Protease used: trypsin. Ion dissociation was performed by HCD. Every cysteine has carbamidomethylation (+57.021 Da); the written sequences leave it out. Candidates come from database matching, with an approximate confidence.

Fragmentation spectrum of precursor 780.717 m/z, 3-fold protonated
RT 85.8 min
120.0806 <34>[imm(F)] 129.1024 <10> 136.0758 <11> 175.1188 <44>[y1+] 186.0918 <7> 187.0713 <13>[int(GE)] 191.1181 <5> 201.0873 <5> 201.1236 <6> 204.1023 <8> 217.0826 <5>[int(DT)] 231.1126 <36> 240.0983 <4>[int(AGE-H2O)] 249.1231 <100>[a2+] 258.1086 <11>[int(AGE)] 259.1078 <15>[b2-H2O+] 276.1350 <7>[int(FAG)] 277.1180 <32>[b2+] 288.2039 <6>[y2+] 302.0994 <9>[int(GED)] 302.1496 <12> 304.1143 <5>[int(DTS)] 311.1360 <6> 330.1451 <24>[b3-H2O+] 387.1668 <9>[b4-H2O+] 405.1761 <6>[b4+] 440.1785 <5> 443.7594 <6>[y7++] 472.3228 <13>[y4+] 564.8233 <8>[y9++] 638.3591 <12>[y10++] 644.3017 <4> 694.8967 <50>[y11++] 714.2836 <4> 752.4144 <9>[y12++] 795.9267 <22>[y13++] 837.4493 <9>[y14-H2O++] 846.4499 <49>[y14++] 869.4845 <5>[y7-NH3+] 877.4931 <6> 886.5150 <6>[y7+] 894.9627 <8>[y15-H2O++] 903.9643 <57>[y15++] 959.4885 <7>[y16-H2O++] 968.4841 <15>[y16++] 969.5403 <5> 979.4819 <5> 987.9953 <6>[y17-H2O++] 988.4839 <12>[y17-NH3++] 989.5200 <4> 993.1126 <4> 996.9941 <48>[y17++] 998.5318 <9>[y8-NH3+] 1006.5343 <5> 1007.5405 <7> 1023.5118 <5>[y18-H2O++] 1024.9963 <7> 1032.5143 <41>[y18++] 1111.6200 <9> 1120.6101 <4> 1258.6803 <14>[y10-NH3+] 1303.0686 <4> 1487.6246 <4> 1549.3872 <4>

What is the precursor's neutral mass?
From (m/z − 1.00728) × 3 we get 2339.129 Da.

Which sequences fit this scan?
* EFAGEDTSDLFLEEREIALR (very high, 99%)